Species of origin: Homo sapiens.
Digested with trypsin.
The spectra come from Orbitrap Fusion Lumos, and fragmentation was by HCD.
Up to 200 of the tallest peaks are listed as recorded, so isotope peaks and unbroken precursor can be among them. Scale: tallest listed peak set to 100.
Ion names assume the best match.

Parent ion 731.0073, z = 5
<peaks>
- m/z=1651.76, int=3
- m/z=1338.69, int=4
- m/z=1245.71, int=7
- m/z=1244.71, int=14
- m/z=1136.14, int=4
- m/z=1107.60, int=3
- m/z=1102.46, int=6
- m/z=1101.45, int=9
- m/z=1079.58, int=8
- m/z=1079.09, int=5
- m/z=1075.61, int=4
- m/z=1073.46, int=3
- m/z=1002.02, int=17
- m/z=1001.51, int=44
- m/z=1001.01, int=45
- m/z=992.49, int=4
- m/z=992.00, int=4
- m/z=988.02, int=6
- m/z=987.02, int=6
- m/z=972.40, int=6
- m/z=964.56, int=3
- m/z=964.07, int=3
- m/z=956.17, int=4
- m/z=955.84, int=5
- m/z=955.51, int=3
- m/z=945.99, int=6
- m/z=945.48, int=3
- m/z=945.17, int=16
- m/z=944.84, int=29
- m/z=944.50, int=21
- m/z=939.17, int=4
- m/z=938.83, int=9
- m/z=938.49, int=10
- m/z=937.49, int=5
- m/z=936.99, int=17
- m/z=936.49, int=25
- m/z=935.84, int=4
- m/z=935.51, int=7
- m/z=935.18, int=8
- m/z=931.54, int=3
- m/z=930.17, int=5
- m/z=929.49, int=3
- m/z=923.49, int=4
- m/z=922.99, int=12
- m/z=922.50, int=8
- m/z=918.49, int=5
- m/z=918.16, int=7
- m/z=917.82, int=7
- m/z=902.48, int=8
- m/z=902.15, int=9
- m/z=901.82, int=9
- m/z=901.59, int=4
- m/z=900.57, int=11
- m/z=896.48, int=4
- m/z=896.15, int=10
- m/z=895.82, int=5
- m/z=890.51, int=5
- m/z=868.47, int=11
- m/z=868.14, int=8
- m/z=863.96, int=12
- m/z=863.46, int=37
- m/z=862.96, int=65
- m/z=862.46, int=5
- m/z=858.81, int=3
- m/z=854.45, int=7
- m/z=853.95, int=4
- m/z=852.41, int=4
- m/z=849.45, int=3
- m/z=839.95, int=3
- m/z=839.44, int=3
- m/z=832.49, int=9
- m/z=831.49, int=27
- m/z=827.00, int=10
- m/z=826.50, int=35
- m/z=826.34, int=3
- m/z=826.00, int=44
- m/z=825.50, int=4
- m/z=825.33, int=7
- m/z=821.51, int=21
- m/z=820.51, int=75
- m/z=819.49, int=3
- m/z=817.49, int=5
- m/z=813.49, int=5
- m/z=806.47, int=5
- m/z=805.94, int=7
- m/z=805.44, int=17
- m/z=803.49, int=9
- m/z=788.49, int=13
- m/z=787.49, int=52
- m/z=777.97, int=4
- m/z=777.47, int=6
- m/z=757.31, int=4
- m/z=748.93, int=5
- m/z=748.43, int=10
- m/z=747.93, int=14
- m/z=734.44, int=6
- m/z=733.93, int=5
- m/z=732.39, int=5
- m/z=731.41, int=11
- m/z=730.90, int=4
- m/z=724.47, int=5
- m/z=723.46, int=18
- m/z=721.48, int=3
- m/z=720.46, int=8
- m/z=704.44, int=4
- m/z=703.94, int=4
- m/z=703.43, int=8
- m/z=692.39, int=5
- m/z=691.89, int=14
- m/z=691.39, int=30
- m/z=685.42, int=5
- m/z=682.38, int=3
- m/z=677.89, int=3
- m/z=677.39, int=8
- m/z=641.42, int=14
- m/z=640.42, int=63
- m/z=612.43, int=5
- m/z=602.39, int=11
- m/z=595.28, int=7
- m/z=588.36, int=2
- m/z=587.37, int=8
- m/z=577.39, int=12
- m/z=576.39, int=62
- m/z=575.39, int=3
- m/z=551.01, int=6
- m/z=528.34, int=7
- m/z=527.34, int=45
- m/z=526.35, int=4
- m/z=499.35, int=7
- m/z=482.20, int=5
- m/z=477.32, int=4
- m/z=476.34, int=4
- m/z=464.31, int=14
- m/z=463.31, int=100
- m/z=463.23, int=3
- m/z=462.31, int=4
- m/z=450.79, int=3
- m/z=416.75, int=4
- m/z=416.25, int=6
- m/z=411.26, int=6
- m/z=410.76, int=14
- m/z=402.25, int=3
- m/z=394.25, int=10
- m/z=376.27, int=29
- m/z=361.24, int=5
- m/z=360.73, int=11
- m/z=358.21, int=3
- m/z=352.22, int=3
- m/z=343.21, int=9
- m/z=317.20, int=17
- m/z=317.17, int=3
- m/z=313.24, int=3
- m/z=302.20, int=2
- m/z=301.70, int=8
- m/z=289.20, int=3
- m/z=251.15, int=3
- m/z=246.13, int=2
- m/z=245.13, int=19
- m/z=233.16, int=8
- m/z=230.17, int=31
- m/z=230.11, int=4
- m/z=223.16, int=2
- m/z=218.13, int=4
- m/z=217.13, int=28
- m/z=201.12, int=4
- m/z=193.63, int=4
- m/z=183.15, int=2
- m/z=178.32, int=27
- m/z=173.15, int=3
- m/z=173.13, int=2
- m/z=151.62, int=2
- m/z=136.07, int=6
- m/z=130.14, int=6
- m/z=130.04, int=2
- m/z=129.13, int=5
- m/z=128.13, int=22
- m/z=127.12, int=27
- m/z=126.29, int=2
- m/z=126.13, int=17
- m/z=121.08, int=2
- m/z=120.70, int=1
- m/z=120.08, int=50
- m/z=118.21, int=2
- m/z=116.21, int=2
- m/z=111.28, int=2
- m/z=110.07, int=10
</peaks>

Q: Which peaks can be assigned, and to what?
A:
ion	m/z
y(1)+	376.27
y(2)+	463.31
y(3)+	576.39
y(4)+	723.46
y(5)+	820.51
y(5)++	410.76
y(8)++	703.94
y(9)++	777.47
y(10)++	826.00
y(10)+++	551.01
y(11)++	890.51
y(14)++	1079.09
y(20)+++	917.82
y(21)+++	955.51
b(1)+	317.20
b(3)+	527.34
b(4)+	640.42
b(5)+	787.49
b(6)+	900.57
b(10)+	1244.71
b(11)++	691.39
b(12)++	747.93
b(13)++	805.44
b(14)++	862.96
b(15)++	936.49
b(16)++	1001.01
b(19)+++	868.14
b(20)+++	901.82
b(21)+++	944.50
y(5)-NH3+	803.49
y(6)-NH3+	931.54
y(10)-NH3++	817.49
b(11)-H2O++	682.38
b(14)-H2O++	853.95
b(16)-H2O++	992.00
a(1)+	289.20
a(3)+	499.35
a(4)+	612.43
internal IS-CO	173.13
internal IS	201.12
internal PF-CO	217.13
internal HI-CO	223.16
internal TQ	230.11
internal PF	245.13
internal HI	251.15
internal PFI	358.21
internal K(tmt)TQ	587.37
internal PFK(tmt)	602.39
internal PFK(tmt)T	703.43
internal FK(tmt)TQ	734.44
internal PFK(tmt)TQ	831.49
imm H	110.07
imm F	120.08
whole tag	230.17
reporter ion	126.13
reporter ion	127.12
reporter ion	128.13
reporter ion	129.13
reporter ion	130.14
imm F isotope	121.08
internal PF-CO isotope	218.13
internal PF isotope	246.13
y(5)++ isotope	411.26
y(2)+ isotope	464.31
b(3)+ isotope	528.34
y(3)+ isotope	577.39
b(4)+ isotope	641.42
b(11)++ isotope	691.89
b(11)++ 2nd isotope	692.39
y(8)++ isotope	704.44
y(4)+ isotope	724.47
b(12)++ isotope	748.43
b(12)++ 2nd isotope	748.93
y(9)++ isotope	777.97
b(5)+ isotope	788.49
b(13)++ isotope	805.94
y(5)+ isotope	821.51
y(10)++ isotope	826.50
y(10)++ 2nd isotope	827.00
internal PFK(tmt)TQ isotope	832.49
b(14)-H2O++ isotope	854.45
b(14)++ isotope	863.46
b(14)++ 2nd isotope	863.96
b(19)+++ isotope	868.47
b(20)+++ isotope	902.15
b(20)+++ 2nd isotope	902.48
y(20)+++ isotope	918.16
y(20)+++ 2nd isotope	918.49
b(15)++ isotope	936.99
b(15)++ 2nd isotope	937.49
b(21)+++ isotope	944.84
b(21)+++ 2nd isotope	945.17
y(21)+++ isotope	955.84
y(21)+++ 2nd isotope	956.17
b(16)++ isotope	1001.51
b(16)++ 2nd isotope	1002.02
y(14)++ isotope	1079.58
b(10)+ isotope	1245.71

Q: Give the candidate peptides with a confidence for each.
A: {"(tmt)-SPIIFIGTGEHIDDFEPFK(tmt)TQPFISK(tmt)": "very strong"}

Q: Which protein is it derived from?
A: Signal recognition particle subunit SRP54 (SRP54, P61011), residues 268 to 293.